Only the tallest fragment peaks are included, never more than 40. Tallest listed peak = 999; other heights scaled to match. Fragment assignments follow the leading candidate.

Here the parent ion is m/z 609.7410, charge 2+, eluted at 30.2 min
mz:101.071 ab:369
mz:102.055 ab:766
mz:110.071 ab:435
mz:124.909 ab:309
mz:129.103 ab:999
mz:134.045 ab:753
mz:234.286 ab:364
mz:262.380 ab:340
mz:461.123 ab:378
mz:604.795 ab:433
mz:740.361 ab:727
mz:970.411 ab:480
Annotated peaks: 101.07 [immonium Q], 102.06 [immonium E], 134.05 [y1], 461.12 [y4-H2O], 740.36 [b6], 970.41 [b8]
Ranking:
1. KPQQEEDDDD: 90%
Modified residues: none
Chemical formula: C47H71N13O25
Calculated mass: 1217.4684 Da
Mass error: -0.8 ppm
Backbone bonds with an ion: 3 of 9
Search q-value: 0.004
Observed mass: 1217.467 Da

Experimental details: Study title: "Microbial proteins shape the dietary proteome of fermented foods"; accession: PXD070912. The sample: material: tempeh; extract: SDS lysate, S-Trap tryptic peptides. Enzyme used for proteolysis: trypsin. The spectra come from Orbitrap Exploris 480, and fragmentation was by HCD.